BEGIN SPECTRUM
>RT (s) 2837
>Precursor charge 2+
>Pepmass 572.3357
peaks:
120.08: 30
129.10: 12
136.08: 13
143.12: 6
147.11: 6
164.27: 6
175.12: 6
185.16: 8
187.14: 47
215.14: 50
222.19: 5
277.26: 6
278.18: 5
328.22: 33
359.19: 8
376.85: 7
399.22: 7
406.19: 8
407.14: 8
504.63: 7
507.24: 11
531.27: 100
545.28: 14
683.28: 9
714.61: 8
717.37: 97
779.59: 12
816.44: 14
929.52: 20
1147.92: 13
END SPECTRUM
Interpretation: TLIVPITSD(+57.02)K
Posterior probability: 35%
Other contenders: TLLVPITSD(+57.02)K (35%); other (30%)
These differ only by I and L, which have the same mass.
Precursor neutral mass: 1142.657 Da
Peak assignments, assuming the first:
m/z 147.11: y1 +K
m/z 406.19: y3 +SD(+57.02)
m/z 507.24: y4 +T
m/z 717.37: y6 +PI
m/z 359.19: y6^2
m/z 816.44: y7 +V
m/z 929.52: y8 +I
m/z 215.14: b2 +TL
m/z 328.22: b3 +I
m/z 129.10: y1-H2O
m/z 187.14: a2

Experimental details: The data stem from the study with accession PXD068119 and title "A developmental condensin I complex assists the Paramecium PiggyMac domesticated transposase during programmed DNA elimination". This sample is of Paramecium tetraurelia origin. Cleavage enzyme: trypsin. Measured on timsTOF Pro 2.